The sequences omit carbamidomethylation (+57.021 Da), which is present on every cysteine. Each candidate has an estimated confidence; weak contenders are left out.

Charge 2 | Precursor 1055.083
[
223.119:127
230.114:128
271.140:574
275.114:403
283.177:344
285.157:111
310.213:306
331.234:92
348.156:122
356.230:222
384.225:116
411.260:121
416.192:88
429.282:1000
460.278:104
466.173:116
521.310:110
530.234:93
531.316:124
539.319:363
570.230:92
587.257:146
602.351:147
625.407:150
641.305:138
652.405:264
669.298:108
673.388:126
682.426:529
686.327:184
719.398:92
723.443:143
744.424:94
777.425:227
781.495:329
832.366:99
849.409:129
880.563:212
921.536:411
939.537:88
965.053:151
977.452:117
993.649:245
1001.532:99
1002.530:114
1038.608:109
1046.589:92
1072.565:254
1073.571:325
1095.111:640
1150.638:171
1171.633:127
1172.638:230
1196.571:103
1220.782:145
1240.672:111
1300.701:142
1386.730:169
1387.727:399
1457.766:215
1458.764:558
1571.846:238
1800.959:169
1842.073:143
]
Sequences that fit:
- PLVTQIASQVAEQAAAAEAIK (0.99)
Modifications: none
Explained intensity: 30%
Bond coverage: 14 of 20
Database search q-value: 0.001
Species: Chlamydomonas reinhardtii
Fragment annotation:
y3: 331.234
y4: 460.278
y5: 531.316
y6: 602.351
y7: 673.388
y8: 744.424
y10: 1001.532
y11: 1072.565
y12: 1171.633
y14: 1386.730
y15: 1457.766
b3: 310.213
b4: 411.260
b5: 539.319
b6: 652.405
b7: 723.443
b5-H2O: 521.310
internal QAA: 271.140
internal AAAA: 285.157
y10 13C: 1002.530
y11 13C: 1073.571

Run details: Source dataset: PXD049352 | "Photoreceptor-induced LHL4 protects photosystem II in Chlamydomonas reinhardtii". Taxonomy: Chlamydomonas reinhardtii. The enzyme used for digestion was trypsin. Instrument used: Orbitrap Exploris 480.